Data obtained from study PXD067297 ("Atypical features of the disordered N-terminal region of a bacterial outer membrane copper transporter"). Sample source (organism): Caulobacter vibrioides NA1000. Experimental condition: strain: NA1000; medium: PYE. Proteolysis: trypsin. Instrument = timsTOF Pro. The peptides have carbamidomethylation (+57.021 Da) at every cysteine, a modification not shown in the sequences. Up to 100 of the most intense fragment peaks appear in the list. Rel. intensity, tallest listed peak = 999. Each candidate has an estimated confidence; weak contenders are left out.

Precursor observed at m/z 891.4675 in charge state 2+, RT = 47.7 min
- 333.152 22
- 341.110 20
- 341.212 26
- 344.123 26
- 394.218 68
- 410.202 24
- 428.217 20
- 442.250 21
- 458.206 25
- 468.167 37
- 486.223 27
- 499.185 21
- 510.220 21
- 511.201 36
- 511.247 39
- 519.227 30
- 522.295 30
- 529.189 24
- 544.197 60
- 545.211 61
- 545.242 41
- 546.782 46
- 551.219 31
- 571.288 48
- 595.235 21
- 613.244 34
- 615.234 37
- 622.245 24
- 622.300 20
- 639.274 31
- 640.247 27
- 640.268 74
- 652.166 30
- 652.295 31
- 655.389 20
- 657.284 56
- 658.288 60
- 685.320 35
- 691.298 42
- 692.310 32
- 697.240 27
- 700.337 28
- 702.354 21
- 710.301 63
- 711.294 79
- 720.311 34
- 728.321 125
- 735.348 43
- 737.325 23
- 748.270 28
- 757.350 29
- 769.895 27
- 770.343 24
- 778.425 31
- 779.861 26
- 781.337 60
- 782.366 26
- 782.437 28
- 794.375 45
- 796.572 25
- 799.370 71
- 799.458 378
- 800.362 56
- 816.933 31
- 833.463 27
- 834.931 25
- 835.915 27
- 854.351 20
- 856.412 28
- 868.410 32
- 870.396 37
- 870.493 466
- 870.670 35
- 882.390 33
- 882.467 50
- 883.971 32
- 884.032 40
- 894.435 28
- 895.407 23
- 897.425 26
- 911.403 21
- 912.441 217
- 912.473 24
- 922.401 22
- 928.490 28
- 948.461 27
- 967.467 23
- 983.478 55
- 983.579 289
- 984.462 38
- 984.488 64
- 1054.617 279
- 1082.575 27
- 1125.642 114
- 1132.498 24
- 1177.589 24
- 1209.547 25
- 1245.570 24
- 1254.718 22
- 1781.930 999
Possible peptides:
* LNGGDAEAALAPIEAELK (90%)
Monoisotopic mass: 1780.9207 Da | Error: -0.1 ppm | Share of listed intensity explained: 56% | Cleavages seen: 6 of 17 | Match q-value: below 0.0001 | Organism: Caulobacter vibrioides | Measured neutral mass: 1780.920 Da | Stretches of unproven order: N2-E7, P12-K18
Ions assigned:
* 344.123 = int. NGGD
* 639.274 = b7-H2O
* 657.284 = b7
* 711.294 = b8-NH3
* 728.321 = b8
* 782.437 = y7-NH3
* 799.458 = y7
* 834.931 = y17 2+
* 870.493 = y8
* 882.467 = precursor-H2O 2+
* 894.435 = b10-H2O
* 895.407 = b10-NH3
* 912.441 = b10
* 983.478 = b11
* 983.579 = y9
* 984.488 = b11 isotope
* 1054.617 = y10
* 1125.642 = y11
* 1781.930 = precursor